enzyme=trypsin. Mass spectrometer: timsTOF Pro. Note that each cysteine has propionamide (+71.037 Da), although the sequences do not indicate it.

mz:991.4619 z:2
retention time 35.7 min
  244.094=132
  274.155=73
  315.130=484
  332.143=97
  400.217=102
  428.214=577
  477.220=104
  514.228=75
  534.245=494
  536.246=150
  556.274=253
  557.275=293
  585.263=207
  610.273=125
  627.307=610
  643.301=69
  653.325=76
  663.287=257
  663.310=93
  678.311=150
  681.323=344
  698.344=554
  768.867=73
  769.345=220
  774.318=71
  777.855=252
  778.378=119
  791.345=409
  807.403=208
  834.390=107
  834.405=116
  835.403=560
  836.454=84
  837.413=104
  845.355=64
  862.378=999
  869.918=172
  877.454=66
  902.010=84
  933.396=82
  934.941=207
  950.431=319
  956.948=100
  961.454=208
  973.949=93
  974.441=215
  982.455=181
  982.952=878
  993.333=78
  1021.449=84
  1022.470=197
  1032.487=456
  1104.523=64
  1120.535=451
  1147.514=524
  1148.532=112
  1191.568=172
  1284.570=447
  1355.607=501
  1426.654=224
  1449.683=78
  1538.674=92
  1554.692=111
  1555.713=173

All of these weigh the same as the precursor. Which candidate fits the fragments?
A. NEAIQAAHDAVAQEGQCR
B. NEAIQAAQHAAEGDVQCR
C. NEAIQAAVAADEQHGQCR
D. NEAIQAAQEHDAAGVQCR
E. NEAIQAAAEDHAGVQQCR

A, peptide NEAIQAAHDAVAQEGQCR.

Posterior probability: 99%
Peaks accounted for:
* 862.378 = y7
* 982.952 = prec-NH3++
* 627.307 = b6
* 428.214 = b4
* 835.403 = b8
* 698.344 = b7
* 1147.514 = y10
* 1355.607 = y12
* 534.245 = y4
* 315.130 = b3
* 1032.487 = y9
* 1120.535 = b11
* 1284.570 = y11
* 791.345 = y6
* 681.323 = b7-NH3
* 950.431 = b9
* 663.287 = y5
* 556.274 = b5
* 777.855 = y14++
* 1426.654 = y13
* 769.345 = y14-NH3++
* 961.454 = y8
* 982.455 = prec-H2O++
* 869.918 = y16++
* 1191.568 = b12
* 678.311 = y12++
* 244.094 = b2
* 834.405 = y15++
* 1554.692 = y14
* 477.220 = y3
* 400.217 = a4
* 332.143 = y2-NH3
* 933.396 = b9-NH3
* 774.318 = y6-NH3
* 845.355 = y7-NH3